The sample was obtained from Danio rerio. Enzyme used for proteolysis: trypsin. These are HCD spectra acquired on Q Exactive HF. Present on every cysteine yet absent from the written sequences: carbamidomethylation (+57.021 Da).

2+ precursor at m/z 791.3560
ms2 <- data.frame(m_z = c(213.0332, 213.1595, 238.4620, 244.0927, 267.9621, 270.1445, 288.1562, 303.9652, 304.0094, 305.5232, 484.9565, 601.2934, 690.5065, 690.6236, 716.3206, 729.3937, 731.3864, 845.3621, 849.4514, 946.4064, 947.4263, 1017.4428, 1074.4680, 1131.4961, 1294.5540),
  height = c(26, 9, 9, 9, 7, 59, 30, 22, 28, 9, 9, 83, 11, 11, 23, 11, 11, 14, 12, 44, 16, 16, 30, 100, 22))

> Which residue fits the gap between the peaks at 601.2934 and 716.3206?
gap=115.0272; residue=aspartate (D); residue mass=115.0269

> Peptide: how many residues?
15 amino acid residues.

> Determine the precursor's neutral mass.
By the relation M = (m/z − 1.00728) × 2, M is 1580.697 Da.

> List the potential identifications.
1. SSLYGGATEDPEEAR - near certain, 99%

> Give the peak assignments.
270.1445 = b3-H2O, 288.1562 = b3, 601.2934 = y5, 716.3206 = y6, 845.3621 = y7, 946.4064 = y8, 1017.4428 = y9, 1074.4680 = y10, 1131.4961 = y11, 1294.5540 = y12